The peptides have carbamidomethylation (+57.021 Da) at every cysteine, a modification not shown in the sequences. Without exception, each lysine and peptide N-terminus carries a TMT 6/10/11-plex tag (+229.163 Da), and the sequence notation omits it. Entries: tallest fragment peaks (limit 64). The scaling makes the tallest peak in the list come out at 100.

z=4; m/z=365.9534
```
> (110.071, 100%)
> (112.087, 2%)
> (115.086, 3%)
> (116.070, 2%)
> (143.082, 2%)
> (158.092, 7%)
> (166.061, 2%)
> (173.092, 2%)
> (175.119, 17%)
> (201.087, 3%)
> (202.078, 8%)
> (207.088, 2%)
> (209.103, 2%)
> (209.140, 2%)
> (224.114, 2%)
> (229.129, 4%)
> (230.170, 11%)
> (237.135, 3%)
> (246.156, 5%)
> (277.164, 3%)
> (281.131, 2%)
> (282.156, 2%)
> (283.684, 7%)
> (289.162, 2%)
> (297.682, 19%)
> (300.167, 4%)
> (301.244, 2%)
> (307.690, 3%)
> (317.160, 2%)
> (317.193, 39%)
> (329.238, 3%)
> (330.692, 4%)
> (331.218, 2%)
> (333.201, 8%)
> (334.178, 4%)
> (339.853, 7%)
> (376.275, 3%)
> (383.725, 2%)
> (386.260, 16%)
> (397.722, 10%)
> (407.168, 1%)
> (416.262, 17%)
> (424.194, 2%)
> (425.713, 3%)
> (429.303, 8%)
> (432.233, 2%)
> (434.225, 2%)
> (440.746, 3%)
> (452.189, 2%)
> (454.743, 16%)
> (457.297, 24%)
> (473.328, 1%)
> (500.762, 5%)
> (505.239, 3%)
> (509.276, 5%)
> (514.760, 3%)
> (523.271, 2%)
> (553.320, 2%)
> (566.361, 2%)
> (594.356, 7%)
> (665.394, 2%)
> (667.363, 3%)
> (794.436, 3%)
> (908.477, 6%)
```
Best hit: VGAHAENHVAAR (confidence 99%)
Elemental formula: C59[13C]4H102N21[15N]O18
Intensity explained: 83%
Cleavages seen: 11 of 11
Fragment matches:
```
> (110.071, 100%) "immonium H"
> (112.087, 2%) "immonium R-17"
> (115.086, 3%) "int AA-28"
> (116.070, 2%) "?"
> (143.082, 2%) "int AA"
> (158.092, 7%) "y1-17"
> (166.061, 2%) "?"
> (173.092, 2%) "int AE-28"
> (175.119, 17%) "y1"
> (201.087, 3%) "int AE"
> (202.078, 8%) "?"
> (207.088, 2%) "?"
> (209.103, 2%) "int AH"
> (209.140, 2%) "int HV-28"
> (224.114, 2%) "?"
> (229.129, 4%) "y2-17"
> (230.170, 11%) "tag ion"
> (237.135, 3%) "int HV"
> (246.156, 5%) "y2"
> (277.164, 3%) "y5^2+"
> (281.131, 2%) "?"
> (282.156, 2%) "?"
> (283.684, 7%) "?"
> (289.162, 2%) "?"
> (297.682, 19%) "b4^2+"
> (300.167, 4%) "y3-17"
> (301.244, 2%) "a1"
> (307.690, 3%) "?"
> (317.160, 2%) "?"
> (317.193, 39%) "y3"
> (329.238, 3%) "b1"
> (330.692, 4%) "?"
> (331.218, 2%) "?"
> (333.201, 8%) "b5^2+"
> (334.178, 4%) "?"
> (339.853, 7%) "?"
> (376.275, 3%) "?"
> (383.725, 2%) "?"
> (386.260, 16%) "b2"
> (397.722, 10%) "b6^2+"
> (407.168, 1%) "?"
> (416.262, 17%) "y4"
> (424.194, 2%) "?"
> (425.713, 3%) "y8-17^2+"
> (429.303, 8%) "a3"
> (432.233, 2%) "?"
> (434.225, 2%) "y8^2+"
> (440.746, 3%) "?"
> (452.189, 2%) "int HAEN"
> (454.743, 16%) "b7^2+"
> (457.297, 24%) "b3"
> (473.328, 1%) "?"
> (500.762, 5%) "?"
> (505.239, 3%) "?"
> (509.276, 5%) "?"
> (514.760, 3%) "b8-17^2+"
> (523.271, 2%) "b8^2+"
> (553.320, 2%) "y5"
> (566.361, 2%) "a4"
> (594.356, 7%) "b4"
> (665.394, 2%) "b5"
> (667.363, 3%) "y6"
> (794.436, 3%) "b6"
> (908.477, 6%) "b7"
```

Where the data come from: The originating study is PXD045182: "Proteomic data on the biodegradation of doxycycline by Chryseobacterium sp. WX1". The sample material stems from Chryseobacterium sp. P567. Sample details: strain: WX1; material: cells; time: 24 h; medium: doxycycline degradation medium. Digest: trypsin. The instrument in this experiment was Orbitrap Exploris 480; ions were fragmented by HCD.